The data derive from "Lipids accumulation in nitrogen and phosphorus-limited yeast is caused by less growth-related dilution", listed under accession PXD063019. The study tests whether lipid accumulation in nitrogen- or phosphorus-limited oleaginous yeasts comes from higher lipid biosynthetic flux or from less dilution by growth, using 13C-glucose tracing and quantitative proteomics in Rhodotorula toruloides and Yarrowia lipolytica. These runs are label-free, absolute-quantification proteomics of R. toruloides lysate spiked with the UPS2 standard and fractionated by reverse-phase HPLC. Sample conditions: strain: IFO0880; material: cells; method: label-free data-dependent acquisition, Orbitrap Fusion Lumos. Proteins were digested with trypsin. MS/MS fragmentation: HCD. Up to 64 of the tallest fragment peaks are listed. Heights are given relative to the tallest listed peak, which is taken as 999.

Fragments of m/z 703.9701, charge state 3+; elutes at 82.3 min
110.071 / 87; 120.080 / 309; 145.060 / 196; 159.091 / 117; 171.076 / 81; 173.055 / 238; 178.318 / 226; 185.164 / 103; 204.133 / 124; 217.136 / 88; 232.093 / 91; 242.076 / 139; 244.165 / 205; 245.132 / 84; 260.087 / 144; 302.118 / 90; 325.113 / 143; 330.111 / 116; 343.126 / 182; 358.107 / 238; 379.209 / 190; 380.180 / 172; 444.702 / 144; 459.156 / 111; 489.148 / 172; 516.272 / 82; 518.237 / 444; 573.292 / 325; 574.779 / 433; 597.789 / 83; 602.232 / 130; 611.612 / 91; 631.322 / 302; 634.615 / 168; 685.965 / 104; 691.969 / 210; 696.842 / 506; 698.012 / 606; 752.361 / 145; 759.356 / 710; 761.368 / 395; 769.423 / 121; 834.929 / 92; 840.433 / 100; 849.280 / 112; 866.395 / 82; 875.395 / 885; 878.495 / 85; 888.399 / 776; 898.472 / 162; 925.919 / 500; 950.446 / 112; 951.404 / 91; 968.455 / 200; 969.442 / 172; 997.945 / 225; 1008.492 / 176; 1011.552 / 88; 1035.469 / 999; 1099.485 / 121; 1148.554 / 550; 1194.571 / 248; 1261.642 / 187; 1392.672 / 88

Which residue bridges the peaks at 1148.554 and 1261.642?
The step is 113.088; leucine or isoleucine (L/I) has residue mass 113.084 and matches it.

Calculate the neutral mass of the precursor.
Using (m/z − 1.00728) × 3, the mass is 2108.888 Da.

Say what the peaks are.
| m/z | ion |
|---|---|
| 379.209 | y3 |
| 516.272 | y4 |
| 573.292 | y5 |
| 759.356 | y7 |
| 380.180 | y7 2+ |
| 888.399 | y8 |
| 444.702 | y8 2+ |
| 1035.469 | y9 |
| 518.237 | y9 2+ |
| 1148.554 | y10 |
| 574.779 | y10 2+ |
| 1261.642 | y11 |
| 631.322 | y11 2+ |
| 1392.672 | y12 |
| 696.842 | y12 2+ |
| 761.368 | y13 2+ |
| 875.395 | y14 2+ |
| 925.919 | y15 2+ |
| 969.442 | y16 2+ |
| 997.945 | y17 2+ |
| 173.055 | b2 |
| 260.087 | b3 |
| 849.280 | b7 |
| 752.361 | y13-H2O 2+ |
| 866.395 | y14-H2O 2+ |
| 242.076 | b3-H2O |
| 343.126 | b4-H2O |
| 145.060 | a2 |
| 232.093 | a3 |
| 217.136 | int. ML-CO |
| 245.132 | int. ML |
| 302.118 | int. TC(+125.05)-CO |
| 330.111 | int. TC(+125.05) |
| 358.107 | int. C(+125.05)E |
| 459.156 | int. TC(+125.05)E |
| 489.148 | int. C(+125.05)EM |
| 602.232 | int. C(+125.05)EML |
| 110.071 | imm H |
| 120.080 | imm F |

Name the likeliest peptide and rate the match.
1. N(+0.98)GSTC(+125.05)EMLLFEGEGHGFR - probable
2. N(+0.98)GSTC(+125.05)EMILFEGEGHGFR - outside chance
I/L variants: identical fragment masses.

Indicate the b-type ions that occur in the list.
b2, b3 and b7.

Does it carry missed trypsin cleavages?
Count: 0.

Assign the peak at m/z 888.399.
m/z 888.399 is assigned as y8, that is, the last 8 residues (EGEGHGFR), charge 1+.